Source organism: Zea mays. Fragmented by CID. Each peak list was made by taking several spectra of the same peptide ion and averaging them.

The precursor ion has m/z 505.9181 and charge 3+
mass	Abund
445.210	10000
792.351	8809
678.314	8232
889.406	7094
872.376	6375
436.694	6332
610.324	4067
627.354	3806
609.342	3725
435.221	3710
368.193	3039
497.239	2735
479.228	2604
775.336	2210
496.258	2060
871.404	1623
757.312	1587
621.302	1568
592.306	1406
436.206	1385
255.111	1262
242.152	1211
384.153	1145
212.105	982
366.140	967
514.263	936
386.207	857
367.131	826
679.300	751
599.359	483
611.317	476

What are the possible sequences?
LQNGTLPNGDASNSK
Conf.: 0.99

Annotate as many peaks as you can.
y9++: 445.21
y8: 792.35
y7: 678.31
y9: 889.41
y9-NH3: 872.38
y9-NH3++: 436.69
b6-NH3: 610.32
b6: 627.35
b6-H2O: 609.34
y4: 435.22
b5-NH3: 497.24
y8-NH3: 775.34
b5-H2O: 496.26
y9-H2O: 871.40
y6: 621.30
y9-H2O++: 436.21
b2: 242.15
int PNGD: 384.15
int PN: 212.11
b5: 514.26
int NGTL: 386.21
a6: 599.36

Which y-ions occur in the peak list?
y4, y6, y7, y8 and y9.

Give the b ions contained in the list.
b2, b5 and b6.